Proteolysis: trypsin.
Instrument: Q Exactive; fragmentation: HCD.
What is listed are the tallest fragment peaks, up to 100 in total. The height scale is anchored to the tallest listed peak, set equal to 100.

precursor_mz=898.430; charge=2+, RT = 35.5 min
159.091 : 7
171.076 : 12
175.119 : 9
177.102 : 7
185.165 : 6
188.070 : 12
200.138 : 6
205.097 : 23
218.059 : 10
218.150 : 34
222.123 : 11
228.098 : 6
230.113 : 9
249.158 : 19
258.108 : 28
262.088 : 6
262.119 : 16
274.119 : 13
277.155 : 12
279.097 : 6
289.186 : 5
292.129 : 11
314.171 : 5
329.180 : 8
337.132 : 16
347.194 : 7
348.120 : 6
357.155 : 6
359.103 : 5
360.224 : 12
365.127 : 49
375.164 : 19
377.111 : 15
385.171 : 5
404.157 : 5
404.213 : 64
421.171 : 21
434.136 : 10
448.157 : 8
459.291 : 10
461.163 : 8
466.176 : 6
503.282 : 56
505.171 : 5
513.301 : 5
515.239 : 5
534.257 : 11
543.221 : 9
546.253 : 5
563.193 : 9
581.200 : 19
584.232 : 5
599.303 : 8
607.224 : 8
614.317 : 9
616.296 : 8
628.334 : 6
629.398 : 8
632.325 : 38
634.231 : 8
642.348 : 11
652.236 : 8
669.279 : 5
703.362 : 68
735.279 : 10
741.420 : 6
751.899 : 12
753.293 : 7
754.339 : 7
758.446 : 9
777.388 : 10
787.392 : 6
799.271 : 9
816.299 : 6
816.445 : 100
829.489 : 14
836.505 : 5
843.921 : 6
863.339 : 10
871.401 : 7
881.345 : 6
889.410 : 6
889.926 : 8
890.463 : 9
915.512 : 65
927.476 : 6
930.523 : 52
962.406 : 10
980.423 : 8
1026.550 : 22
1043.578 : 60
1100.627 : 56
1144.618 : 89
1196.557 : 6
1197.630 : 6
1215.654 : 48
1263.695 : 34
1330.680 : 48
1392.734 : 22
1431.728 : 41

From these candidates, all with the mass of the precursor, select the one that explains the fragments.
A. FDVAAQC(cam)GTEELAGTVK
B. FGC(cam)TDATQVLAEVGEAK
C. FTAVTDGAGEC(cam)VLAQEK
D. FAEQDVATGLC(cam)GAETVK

B fits best. Compare the matched b and y ions: 0 for A, 21 for B, 1 for C and 0 for D.

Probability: 0.99
Marked peaks:
* 816.445 = y8
* 1144.618 = y11
* 703.362 = y7
* 915.512 = y9
* 404.213 = y4
* 1043.578 = y10
* 503.282 = y5
* 365.127 = b3
* 1330.680 = y13
* 1215.654 = y12
* 1431.728 = y14
* 632.325 = y6
* 218.150 = y2
* 258.108 = GEA internal
* 205.097 = b2
* 1026.550 = y10-NH3
* 581.200 = b5
* 337.132 = a3
* 377.111 = C(cam)TD internal
* 434.136 = GC(cam)TD internal
* 735.279 = b7-H2O
* 218.059 = GC(cam) internal
* 962.406 = b9-H2O
* 863.339 = b8-H2O
* 230.113 = TQ internal
* 563.193 = b5-H2O
* 614.317 = y6-H2O
* 980.423 = b9
* 329.180 = y3-H2O
* 652.236 = b6
* 634.231 = b6-H2O
* 889.926 = parent-NH3++
* 347.194 = y3
* 177.102 = a2
* 753.293 = b7
* 200.138 = y2-H2O
* 466.176 = b4
* 881.345 = b8
* 262.088 = C(cam)T internal
* 359.103 = C(cam)TD-H2O internal
* 314.171 = LAE internal